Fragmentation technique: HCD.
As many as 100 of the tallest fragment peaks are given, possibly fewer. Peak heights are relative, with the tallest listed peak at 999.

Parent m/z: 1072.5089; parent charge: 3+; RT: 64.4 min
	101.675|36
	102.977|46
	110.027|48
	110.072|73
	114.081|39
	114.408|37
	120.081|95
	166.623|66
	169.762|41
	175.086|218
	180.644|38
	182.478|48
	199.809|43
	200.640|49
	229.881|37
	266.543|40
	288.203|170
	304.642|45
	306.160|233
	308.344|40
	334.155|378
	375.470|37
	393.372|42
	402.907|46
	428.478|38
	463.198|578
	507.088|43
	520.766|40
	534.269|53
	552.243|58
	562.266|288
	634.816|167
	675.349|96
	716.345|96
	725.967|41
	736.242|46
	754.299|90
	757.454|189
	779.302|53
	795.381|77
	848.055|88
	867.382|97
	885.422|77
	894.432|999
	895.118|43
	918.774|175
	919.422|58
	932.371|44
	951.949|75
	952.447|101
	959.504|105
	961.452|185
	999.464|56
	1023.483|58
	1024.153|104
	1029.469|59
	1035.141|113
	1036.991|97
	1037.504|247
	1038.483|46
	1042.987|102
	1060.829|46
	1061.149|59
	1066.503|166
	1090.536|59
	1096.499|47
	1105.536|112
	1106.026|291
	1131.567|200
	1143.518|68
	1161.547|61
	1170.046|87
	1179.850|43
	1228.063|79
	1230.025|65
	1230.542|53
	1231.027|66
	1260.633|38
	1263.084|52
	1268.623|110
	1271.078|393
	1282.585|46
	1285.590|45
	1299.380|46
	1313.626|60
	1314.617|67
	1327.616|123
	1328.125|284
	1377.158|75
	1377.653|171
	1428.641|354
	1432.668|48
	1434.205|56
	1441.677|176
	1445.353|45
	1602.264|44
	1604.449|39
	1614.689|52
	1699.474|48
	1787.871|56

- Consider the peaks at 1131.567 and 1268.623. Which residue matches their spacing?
  Peak-to-peak difference 137.056; matches histidine (H), residue mass 137.059.

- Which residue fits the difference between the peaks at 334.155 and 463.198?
  Here the gap is 129.043, a match for glutamate (E) with its residue mass of 129.043.

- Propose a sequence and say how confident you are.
  1) FWEVISDEHGIDPTGTYHGDSDLQLDRI [0.99]

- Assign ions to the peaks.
  288.203  y2+
757.454  y6+
959.504  y8+
1131.567  y10+
1268.623  y11+
634.816  y11++
716.345  y12++
795.381  y14++
1787.871  y16+
894.432  y16++
951.949  y17++
1036.991  y19++
1105.536  y20++
1170.046  y21++
1271.078  y23++
1327.616  y24++
1377.158  y25++
1441.677  y26++
961.452  y26+++
1023.483  y27+++
334.155  b2+
463.198  b3+
562.266  b4+
675.349  b5+
1143.518  b9+
1313.626  b11+
1428.641  b12+
1230.025  b22++
885.422  y16-H2O++
1161.547  y21-NH3++
1432.668  y26-H2O++
306.160  a2+
534.269  a4+
1066.503  parent-H2O+++
110.072  immonium H
120.081  immonium F
952.447  y17++ isotope
1328.125  y24++ isotope
1377.653  y25++ isotope